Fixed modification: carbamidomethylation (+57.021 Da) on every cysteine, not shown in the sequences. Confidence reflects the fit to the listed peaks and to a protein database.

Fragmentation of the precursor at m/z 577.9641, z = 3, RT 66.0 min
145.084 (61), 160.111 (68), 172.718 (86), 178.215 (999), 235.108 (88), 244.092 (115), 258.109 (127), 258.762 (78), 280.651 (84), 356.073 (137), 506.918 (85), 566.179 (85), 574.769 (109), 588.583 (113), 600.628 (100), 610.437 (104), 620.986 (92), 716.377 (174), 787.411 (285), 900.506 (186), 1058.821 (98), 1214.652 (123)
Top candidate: AADFIDQALAQK[GG]NGR
Confidence: 90%
Mods: a diglycine remnant of ubiquitin on K12
Formula: C73H118N24O25
Calculated mass: 1730.8700 Da
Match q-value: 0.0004
From protein: Dual specificity protein phosphatase 3 (DUSP3, P51452)
Neutral mass: 1730.870 Da
Order taken from the database: A1-D3, F4-A8, Q11-R15
Fragment ions: 258.11: b3 | 716.38: y5 | 787.41: y6 | 900.51: y7

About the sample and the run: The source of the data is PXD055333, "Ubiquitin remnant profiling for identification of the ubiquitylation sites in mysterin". The origin of the sample is Homo sapiens. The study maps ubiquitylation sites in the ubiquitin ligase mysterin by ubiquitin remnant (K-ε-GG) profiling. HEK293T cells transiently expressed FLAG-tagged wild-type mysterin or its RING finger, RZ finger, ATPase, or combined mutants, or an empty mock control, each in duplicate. Recorded for this sample: strain: HEK293T; material: cells; extract: K-ε-GG ubiquitin remnant peptide enrichment. The peptides come from proteins digested with trypsin. How were the spectra acquired? On Orbitrap Fusion Lumos, using HCD.